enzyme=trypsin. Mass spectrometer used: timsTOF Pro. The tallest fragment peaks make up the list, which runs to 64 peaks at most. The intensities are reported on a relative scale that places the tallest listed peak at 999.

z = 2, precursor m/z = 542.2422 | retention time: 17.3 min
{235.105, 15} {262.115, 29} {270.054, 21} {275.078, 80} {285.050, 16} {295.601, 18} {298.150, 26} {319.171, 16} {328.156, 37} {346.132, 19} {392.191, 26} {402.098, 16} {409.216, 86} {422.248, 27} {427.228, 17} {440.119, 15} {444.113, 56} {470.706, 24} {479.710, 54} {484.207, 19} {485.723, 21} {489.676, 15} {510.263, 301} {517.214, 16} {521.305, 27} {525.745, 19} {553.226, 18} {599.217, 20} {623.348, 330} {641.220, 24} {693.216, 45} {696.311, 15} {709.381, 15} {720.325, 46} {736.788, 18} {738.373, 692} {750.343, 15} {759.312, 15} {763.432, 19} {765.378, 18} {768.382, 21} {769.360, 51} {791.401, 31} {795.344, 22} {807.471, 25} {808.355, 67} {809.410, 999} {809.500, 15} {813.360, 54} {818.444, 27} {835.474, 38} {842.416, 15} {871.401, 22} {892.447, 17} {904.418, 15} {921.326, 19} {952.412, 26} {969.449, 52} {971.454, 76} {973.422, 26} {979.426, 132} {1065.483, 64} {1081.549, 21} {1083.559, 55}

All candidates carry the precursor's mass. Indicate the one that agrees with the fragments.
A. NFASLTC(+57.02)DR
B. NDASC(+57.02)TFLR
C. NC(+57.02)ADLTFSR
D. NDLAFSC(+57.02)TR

C (NC(+57.02)ADLTFSR). How many b and y ions match? 2 for A, 2 for B, 6 for C and 2 for D.

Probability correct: 0.99
Matched peaks:
ion	m/z
y3	409.216
y4	510.263
y5	623.348
y6	738.373
y7	809.410
b2	275.078
y3-NH3	392.191
y7-H2O	791.401
y8-NH3	952.412
b4-NH3	444.113
int FS	235.105